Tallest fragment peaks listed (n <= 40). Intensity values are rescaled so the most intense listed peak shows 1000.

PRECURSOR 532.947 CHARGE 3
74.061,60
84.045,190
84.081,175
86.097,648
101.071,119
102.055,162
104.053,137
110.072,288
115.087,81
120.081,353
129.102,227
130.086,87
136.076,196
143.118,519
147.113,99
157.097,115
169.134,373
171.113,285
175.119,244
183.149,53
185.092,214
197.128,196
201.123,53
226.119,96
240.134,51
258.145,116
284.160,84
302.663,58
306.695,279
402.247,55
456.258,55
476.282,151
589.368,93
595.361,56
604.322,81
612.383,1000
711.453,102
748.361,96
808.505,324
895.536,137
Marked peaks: 86.097 [imm L/I] | 175.119 [y1] | 136.076 [imm Y] | 84.045 [imm E-H2O] | 102.055 [imm E] | 476.282 [y4] | 104.053 [imm M] | 748.361 [b6] | 589.368 [y5] | 74.061 [imm T] | 456.258 [b4]
Peptide candidates:
* IRGEYEMEITSLR | fairly confident, 90%
Modified residues: none
Molecular formula: C68H113N19O23S
Calculated mass: 1595.7977 Da
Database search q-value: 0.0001
Protein's organism: Felis catus
Observed mass: 1595.819 Da
Order taken from the database: I1-E4, Y5-E6, M7-E8, T10-L12

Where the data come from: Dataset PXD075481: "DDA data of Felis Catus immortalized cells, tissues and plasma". The sample under study is from Felis catus. Sample details: material: brain tissue; health: healthy. The digest was prepared with trypsin. The instrument in this experiment was Q Exactive HF; ions were fragmented by HCD.